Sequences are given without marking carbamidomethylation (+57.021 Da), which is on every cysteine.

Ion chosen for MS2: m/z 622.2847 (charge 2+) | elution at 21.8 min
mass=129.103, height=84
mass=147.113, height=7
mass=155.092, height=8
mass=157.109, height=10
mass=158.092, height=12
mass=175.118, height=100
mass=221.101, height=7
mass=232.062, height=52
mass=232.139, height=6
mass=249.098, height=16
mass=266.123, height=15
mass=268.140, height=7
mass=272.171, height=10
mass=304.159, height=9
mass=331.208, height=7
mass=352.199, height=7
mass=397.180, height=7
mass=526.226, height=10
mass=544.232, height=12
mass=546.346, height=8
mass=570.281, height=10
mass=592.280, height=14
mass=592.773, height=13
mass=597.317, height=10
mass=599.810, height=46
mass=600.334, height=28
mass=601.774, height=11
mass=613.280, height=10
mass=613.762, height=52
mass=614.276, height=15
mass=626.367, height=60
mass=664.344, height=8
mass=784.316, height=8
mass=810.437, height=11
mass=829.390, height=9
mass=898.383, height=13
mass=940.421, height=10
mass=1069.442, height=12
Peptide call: (-17.03)-QREEEERER
P(correct): 99%
Close rivals: none
Modified residues: cyclisation to pyroglutamate on the N-terminus | Calculated monoisotopic mass: 1242.5589 Da | Mass error: -3.2 ppm | Bond coverage: 6 of 8 | Protein's organism: Rattus norvegicus | Order not fixed by the main ion series: Q1-R2
Fragment assignments: 175.12 -> y1 | 304.16 -> y2 | 268.14 -> b2 | 397.18 -> b3 | 526.23 -> b4 | 784.32 -> b6 | 940.42 -> b7 | 1069.44 -> b8 | 157.11 -> y1-18 | 158.09 -> y1-17 | 829.39 -> y6-18 | 613.28 -> p-18^2 | 613.76 -> p-17^2 | 544.23 -> internal REEE

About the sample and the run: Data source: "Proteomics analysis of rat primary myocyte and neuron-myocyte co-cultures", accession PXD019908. The sample under study is from Rattus norvegicus. The digesting enzyme was trypsin. Analysis was carried out on Q Exactive.